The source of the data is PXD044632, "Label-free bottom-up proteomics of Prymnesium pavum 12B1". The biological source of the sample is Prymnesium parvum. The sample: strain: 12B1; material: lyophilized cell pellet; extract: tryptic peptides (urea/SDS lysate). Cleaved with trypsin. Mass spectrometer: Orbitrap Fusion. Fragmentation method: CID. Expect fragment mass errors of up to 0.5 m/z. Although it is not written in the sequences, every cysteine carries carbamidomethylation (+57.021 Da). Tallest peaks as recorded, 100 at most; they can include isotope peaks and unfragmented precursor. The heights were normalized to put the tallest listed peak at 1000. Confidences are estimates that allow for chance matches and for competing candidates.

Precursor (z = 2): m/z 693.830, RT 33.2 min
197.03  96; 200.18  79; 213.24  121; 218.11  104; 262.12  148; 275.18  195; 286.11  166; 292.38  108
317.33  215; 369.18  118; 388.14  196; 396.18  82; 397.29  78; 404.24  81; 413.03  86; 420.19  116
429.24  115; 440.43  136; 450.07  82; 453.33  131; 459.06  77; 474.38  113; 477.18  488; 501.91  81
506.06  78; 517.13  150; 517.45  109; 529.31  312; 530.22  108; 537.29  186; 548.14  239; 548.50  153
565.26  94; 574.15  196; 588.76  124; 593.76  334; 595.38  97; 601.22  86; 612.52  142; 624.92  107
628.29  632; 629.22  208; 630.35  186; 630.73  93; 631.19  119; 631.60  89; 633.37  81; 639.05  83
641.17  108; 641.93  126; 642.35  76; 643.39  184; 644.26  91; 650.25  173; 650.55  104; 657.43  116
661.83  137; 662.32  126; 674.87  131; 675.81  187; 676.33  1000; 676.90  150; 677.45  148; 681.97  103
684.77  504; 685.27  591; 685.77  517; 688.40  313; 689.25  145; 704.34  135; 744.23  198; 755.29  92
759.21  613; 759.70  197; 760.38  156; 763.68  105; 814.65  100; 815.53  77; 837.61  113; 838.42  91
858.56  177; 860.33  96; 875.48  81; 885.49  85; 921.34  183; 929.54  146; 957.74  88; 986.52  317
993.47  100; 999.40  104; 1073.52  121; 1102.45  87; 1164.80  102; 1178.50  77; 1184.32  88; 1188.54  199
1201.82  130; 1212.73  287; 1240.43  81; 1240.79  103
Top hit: AEAEGAVANGEAAAR (prob. 99%)
Elemental formula: C55H91N19O23
Calculated mass: 1385.6535 Da
Cleavages seen: 11 of 14
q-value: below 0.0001
Organism: Prymnesium parvum
Stretches of unproven order: A1-E2, A3-E4
Fragment ions:
b7: 628.29
y8: 759.21
p-H2O²⁺: 685.27
p-NH3²⁺: 685.77
y13²⁺: 593.76
y11: 986.52
y7: 688.40
b6: 529.31
b14: 1212.73
y3: 317.33
b7 isotope: 629.22
y4: 388.14
y6: 574.15
y9: 858.56
y5: 517.13
y10: 929.54
y7 isotope: 689.25
b6 isotope: 530.22
b11: 999.40